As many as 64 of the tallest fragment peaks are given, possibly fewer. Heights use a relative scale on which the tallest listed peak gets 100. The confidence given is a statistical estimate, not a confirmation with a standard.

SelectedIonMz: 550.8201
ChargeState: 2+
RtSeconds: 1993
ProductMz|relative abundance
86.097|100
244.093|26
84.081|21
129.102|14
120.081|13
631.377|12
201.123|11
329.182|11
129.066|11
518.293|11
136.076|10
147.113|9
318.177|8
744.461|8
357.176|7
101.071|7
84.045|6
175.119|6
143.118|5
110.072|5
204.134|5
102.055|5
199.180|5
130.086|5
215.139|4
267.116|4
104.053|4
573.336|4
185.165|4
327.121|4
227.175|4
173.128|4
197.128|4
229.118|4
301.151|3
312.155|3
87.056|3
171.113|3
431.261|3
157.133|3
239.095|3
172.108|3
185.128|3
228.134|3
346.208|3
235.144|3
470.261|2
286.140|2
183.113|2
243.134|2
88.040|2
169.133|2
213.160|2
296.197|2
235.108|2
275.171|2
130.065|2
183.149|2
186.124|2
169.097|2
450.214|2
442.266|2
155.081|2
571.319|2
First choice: AGDILISLNGK (prob. 99%)
Modifications: none; Molecular formula: C48H85N13O16; Monoisotopic mass: 1099.6237 Da; Error: +1.7 ppm; Bonds covered: 9 of 10; From protein: peptidase Do (VSAL_I2667, B6ELY8); Location: 310-320; Taxon: Aliivibrio salmonicida; Measured neutral mass: 1099.626 Da
Assigned peaks: 84.08 [imm K-NH3], 86.10 [imm L/I], 87.06 [imm N], 88.04 [imm D], 101.07 [a2], 129.07 [b2], 129.10 [y1-H2O], 130.09 [y1-NH3], 147.11 [y1], 173.13 [internal IS-CO], 183.11 [internal IS-H2O], 186.12 [y2-H2O], 199.18 [internal IL-CO], 201.12 [internal IS], 204.13 [y2], 227.18 [internal IL], 228.13 [internal LN], 229.12 [internal DI], 244.09 [b3], 286.14 [internal GDI], 301.15 [y3-NH3], 318.18 [y3], 329.18 [a4], 357.18 [b4], 431.26 [y4], 442.27 [a5], 470.26 [b5], 518.29 [y5], 631.38 [y6], 744.46 [y7]

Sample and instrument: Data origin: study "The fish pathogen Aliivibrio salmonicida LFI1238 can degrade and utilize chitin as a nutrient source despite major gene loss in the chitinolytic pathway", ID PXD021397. Taxon: Aliivibrio salmonicida LFI1238. The sample: strain: LFI1238; medium: minimal medium with 1% beta-chitin as sole carbon source; time: mid-exponential phase. The proteins underwent trypsin digestion. The instrument in this experiment was Q Exactive; ions were fragmented by HCD.